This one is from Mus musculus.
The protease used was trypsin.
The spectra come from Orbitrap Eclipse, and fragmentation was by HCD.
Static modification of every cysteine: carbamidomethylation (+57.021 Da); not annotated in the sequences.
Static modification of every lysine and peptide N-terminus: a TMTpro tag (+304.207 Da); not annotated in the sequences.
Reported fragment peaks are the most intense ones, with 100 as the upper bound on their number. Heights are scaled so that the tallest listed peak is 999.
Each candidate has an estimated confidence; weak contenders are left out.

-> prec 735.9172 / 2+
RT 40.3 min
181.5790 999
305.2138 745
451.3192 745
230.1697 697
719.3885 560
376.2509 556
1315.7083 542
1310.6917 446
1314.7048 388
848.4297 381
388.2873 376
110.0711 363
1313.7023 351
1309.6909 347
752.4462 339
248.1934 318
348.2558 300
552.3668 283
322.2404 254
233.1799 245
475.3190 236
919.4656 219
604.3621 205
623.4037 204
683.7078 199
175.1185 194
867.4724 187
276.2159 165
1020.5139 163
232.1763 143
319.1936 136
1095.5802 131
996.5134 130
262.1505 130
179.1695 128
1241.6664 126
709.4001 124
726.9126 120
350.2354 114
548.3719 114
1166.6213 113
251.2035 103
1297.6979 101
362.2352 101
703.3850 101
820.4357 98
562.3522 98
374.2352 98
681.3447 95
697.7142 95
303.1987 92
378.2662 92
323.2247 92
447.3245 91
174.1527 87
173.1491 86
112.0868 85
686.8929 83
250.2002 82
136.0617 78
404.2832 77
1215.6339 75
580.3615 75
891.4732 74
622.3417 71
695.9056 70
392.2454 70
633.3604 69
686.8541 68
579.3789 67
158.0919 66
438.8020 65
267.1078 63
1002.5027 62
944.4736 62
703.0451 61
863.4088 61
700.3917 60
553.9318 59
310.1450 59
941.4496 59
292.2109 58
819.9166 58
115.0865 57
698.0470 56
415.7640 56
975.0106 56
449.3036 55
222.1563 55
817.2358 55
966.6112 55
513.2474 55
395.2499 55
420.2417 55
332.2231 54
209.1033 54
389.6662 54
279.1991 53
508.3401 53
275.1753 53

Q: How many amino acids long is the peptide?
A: It contains 8 residues.

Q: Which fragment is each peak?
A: 451.3192: y1+ | 552.3668: y2+ | 623.4037: y3+ | 752.4462: y4+ | 867.4724: y5+ | 996.5134: y6+ | 1095.5802: y7+ | 376.2509: b1+ | 475.3190: b2+ | 604.3621: b3+ | 719.3885: b4+ | 848.4297: b5+ | 919.4656: b6+ | 1020.5139: b7+ | 1002.5027: b7-H2O+ | 348.2558: a1+ | 447.3245: a2+ | 820.4357: a5+ | 891.4732: a6+ | 726.9126: p-H2O++ | 305.2138: cleaved tag

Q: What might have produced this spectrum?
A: AVEDEATK [99%]

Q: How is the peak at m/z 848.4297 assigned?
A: The peak at m/z 848.4297 belongs to b5+, i.e. the first 5 residues (AVEDE), charge 1+.

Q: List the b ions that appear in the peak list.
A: b1, b2, b3, b4, b5, b6 and b7.